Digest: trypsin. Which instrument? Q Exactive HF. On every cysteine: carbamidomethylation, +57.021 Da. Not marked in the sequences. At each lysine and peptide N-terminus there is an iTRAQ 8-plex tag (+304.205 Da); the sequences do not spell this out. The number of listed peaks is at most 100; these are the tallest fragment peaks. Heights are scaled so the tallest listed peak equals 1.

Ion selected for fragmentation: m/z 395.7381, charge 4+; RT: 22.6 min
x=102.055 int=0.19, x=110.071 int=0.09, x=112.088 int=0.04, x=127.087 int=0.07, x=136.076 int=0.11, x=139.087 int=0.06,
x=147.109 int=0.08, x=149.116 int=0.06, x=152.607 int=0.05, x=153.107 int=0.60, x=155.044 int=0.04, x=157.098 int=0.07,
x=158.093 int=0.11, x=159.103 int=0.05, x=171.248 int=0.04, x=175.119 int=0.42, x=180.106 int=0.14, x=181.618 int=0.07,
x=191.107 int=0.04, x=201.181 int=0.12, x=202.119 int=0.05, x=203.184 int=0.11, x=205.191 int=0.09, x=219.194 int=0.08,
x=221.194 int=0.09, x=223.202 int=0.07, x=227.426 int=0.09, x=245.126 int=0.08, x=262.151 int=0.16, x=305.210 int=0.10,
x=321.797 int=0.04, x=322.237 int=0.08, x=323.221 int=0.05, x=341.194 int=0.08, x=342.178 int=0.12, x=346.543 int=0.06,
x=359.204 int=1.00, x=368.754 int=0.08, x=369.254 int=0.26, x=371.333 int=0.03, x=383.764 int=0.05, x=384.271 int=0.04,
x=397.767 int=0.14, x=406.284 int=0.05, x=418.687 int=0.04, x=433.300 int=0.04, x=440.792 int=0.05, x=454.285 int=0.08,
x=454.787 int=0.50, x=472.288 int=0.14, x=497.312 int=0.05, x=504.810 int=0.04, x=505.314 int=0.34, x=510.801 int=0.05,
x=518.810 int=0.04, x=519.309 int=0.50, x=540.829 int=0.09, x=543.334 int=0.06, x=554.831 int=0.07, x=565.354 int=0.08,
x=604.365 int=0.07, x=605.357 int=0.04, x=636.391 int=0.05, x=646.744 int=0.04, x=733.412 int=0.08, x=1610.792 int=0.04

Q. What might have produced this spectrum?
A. KGNEAIPSR
Posterior probability: 99%

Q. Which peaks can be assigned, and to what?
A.
359.204	y3
454.787	b3²⁺
519.309	b4²⁺
175.119	y1
369.254	b1²⁺
102.055	imm(E)
262.151	y2
472.288	y4
180.106	y3²⁺
397.767	b2²⁺
342.178	y3-NH3
158.093	y1-NH3
305.210	whole tag
454.285	y4-H2O
341.194	y3-H2O
245.126	y2-NH3
554.831	b5²⁺
543.334	y5
510.801	b4-NH3²⁺
112.088	imm(R-NH3)

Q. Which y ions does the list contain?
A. y1, y2, y3, y4 and y5.

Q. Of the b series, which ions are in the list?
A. b1, b2, b3, b4 and b5.

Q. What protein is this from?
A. Golgi membrane protein 1 (A0A8C2QWB3), residues 194 to 202; the same sequence is also encoded elsewhere (other genes: 3).

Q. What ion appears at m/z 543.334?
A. The peak at m/z 543.334 is the ion y5, which here means the last 5 residues (AIPSR), charge 1+.